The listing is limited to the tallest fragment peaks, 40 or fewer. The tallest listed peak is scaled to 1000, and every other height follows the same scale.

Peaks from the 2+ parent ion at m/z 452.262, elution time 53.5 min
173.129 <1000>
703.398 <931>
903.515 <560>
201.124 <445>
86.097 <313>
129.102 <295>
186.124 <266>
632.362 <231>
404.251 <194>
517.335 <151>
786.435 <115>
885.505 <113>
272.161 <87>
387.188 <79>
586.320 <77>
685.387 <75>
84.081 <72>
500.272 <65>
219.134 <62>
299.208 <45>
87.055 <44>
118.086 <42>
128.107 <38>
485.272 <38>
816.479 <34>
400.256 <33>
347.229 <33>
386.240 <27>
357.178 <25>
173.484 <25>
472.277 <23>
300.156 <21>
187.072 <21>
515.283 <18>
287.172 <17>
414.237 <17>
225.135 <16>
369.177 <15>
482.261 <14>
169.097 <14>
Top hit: SLADIGKTV
Match confidence: confident
PTMs: none
Monoisotopic mass: 902.5073 Da
Matched intensity: 88%
Backbone bonds with an ion: 8 of 8
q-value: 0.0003
From protein: Electrogenic sodium bicarbonate cotransporter 1 (SLC4A4, Q9Y6R1)
Organism: Homo sapiens
Neutral mass: 902.509 Da
Peak identities:
173.129	a2
703.398	y7
903.515	precursor
201.124	b2
86.097	imm L/I
186.124	int(GK)
632.362	y6
404.251	y4
517.335	y5
786.435	b8
272.161	b3
387.188	b4
685.387	b7
84.081	imm K-NH3
500.272	b5
219.134	y2
299.208	int(IGK)
118.086	y1
816.479	y8
400.256	int(IGKT)
347.229	y3
386.240	y4-H2O
357.178	int(ADIG)
472.277	a5
300.156	int(LAD)
187.072	int(AD)
287.172	int(GKT)
414.237	int(DIGK)
369.177	b4-H2O
482.261	b5-H2O

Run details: The sample was obtained from Homo sapiens. Conditions of this sample: run type: fraction series; strain: SK-N-MC expressing HLA-A*02:01; material: cells; health: Ewing sarcoma; treatment: untreated; extract: HLA class I peptides (bb7.2 immunoprecipitation); fraction: 7. No enzymatic digestion preceded the measurement of these peptides. Data acquired on Orbitrap Fusion.